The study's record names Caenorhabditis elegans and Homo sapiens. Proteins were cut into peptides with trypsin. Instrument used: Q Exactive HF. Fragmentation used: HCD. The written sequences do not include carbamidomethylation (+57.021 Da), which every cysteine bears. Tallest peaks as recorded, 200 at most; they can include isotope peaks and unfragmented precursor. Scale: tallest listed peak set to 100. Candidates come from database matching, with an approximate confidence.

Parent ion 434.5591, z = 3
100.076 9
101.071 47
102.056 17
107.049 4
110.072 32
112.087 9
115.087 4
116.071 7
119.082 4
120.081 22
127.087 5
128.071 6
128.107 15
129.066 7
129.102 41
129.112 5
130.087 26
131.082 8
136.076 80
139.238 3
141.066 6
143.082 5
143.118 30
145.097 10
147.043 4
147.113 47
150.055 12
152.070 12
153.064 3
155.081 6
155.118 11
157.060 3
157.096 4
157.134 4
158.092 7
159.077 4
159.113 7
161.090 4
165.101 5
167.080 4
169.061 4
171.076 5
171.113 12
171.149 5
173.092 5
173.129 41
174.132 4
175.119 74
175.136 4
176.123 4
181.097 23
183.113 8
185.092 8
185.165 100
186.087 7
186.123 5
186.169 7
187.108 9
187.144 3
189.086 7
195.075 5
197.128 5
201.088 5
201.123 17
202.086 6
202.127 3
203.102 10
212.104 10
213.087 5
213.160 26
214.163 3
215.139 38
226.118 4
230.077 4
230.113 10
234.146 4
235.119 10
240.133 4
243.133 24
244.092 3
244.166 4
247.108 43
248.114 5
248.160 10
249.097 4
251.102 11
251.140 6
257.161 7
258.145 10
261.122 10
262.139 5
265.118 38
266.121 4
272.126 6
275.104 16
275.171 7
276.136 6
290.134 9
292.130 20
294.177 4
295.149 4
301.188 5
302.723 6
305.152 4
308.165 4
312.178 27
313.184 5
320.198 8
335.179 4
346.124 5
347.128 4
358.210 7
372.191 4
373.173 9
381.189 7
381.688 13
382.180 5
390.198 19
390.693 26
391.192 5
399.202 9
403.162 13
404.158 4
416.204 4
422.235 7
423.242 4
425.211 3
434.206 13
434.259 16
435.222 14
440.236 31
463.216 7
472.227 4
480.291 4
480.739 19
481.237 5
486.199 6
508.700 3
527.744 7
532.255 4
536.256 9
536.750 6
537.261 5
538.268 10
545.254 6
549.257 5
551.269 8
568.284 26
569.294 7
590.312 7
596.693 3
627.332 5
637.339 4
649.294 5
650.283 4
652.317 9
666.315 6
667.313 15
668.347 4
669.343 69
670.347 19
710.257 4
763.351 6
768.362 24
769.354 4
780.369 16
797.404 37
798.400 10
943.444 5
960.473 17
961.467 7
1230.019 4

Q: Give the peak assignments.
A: 175.119: y1 | 312.178: y2 | 440.236: y3 | 669.343: y5 | 335.179: y5^2 | 797.404: y6 | 399.202: y6^2 | 960.473: y7 | 480.739: y7^2 | 545.254: y8^2 | 213.160: b2 | 158.092: y1-17 | 295.149: y2-17 | 551.269: y4-17 | 276.136: y4-17^2 | 652.317: y5-17 | 780.369: y6-17 | 390.198: y6-18^2 | 390.693: y6-17^2 | 943.444: y7-17 | 472.227: y7-17^2 | 536.256: y8-18^2 | 536.750: y8-17^2 | 185.165: a2 | 212.104: int(QT-18) | 215.139: int(LE-28) | 230.113: int(QT) | 243.133: int(LE) | 292.130: int(YQ) | 101.071: immonium Q | 102.056: immonium E | 110.072: immonium H | 112.087: immonium R-17 | 129.112: immonium R | 136.076: immonium Y | 176.123: y1 isotope | 186.169: a2 isotope | 214.163: b2 isotope | 313.184: y2 isotope | 391.192: y6-17^2 isotope | 481.237: y7^2 isotope | 670.347: y5 isotope

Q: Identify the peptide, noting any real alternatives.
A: VLEYQTQQHR - near certain

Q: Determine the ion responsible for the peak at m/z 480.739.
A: That's y7^2 at m/z 480.739, in other words the last 7 residues (YQTQQHR), charge 2+.

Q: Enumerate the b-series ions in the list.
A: b2.

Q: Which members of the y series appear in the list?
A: y1, y2, y3, y5, y6, y7 and y8.

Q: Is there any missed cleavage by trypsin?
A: Count: 0.